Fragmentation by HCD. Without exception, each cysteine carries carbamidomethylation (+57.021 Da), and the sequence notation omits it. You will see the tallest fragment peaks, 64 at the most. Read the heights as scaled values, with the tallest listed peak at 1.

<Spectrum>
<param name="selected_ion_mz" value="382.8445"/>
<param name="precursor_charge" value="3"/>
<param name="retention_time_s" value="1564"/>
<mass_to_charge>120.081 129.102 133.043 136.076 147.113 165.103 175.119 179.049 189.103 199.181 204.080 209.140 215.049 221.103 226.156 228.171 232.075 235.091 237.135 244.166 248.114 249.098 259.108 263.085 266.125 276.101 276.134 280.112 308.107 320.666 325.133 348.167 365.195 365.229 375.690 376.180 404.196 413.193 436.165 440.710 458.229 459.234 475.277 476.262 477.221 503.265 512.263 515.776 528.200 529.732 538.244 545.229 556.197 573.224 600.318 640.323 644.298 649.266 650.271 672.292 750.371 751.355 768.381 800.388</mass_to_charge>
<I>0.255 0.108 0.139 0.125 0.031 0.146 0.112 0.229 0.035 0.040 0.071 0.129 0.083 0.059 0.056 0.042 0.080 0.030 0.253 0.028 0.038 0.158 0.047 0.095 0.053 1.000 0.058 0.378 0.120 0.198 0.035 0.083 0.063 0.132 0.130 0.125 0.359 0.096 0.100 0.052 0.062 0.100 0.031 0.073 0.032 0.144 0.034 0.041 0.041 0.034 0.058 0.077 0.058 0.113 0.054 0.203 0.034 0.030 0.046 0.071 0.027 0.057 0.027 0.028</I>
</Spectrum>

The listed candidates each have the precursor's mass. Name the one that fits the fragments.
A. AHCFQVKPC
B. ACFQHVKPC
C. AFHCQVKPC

B, peptide ACFQHVKPC.

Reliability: confident
Peaks accounted for: y1 179.05 | y2 276.10 | y3 404.20 | y4 503.27 | y5 640.32 | y5^2 320.67 | y6 768.38 | y7^2 458.23 | y8^2 538.24 | b2 232.08 | y6-17 751.36 | y6-17^2 376.18 | y8-17^2 529.73 | a2 204.08 | int. HV-28 209.14 | int. KP 226.16 | int. VK 228.17 | int. HV 237.14 | int. QH 266.13 | int. FQ 276.13 | int. CF-28 280.11 | int. CF 308.11 | int. QHV 365.20 | int. HVK 365.23 | int. FQH 413.19 | int. CFQ 436.17 | int. FQHV 512.26 | int. CFQH 573.22 | imm(F) 120.08 | imm(C(cam)) 133.04